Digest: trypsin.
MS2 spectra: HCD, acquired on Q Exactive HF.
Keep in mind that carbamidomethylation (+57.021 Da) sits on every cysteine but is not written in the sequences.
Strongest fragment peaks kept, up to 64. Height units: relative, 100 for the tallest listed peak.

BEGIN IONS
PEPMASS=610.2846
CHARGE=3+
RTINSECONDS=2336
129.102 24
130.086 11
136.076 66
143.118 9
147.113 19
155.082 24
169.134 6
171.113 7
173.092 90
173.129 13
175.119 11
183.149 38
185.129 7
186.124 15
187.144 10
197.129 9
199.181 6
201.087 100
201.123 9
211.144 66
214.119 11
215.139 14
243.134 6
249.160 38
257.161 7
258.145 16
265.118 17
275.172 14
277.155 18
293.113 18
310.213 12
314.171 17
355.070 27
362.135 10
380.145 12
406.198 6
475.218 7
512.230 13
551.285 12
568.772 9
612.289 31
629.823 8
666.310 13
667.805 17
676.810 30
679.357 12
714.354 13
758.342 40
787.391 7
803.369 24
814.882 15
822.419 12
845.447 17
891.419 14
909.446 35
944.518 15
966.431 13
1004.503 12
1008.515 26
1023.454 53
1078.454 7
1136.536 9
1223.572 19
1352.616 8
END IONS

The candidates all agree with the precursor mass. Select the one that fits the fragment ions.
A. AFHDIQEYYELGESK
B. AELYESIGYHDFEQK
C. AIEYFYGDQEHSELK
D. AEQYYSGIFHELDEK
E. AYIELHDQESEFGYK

Answer: B

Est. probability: 99%
Peak identities: y1 at 147.113, y2 at 275.172, y4 at 551.285, y5 at 666.310, y6 at 803.369, y7 at 966.431, y8 at 1023.454, y8++ at 512.230, y9 at 1136.536, y9++ at 568.772, y10 at 1223.572, y10++ at 612.289, y11 at 1352.616, y11++ at 676.810, y12++ at 758.342, y13++ at 814.882, b2 at 201.087, b3 at 314.171, y1-H2O at 129.102, y1-NH3 at 130.086, y2-H2O at 257.161, y2-NH3 at 258.145, y11-H2O++ at 667.805, a2 at 173.092, int IG-CO at 143.118, int IG at 171.113, int SI-CO at 173.129, int SI at 201.123, int EL-CO at 215.139, int EL at 243.134, int LY-CO at 249.160, int YE-CO at 265.118, int LY at 277.155, int YE at 293.113, int YES-H2O at 362.135, int YES at 380.145, int ELY at 406.198, immonium Y at 136.076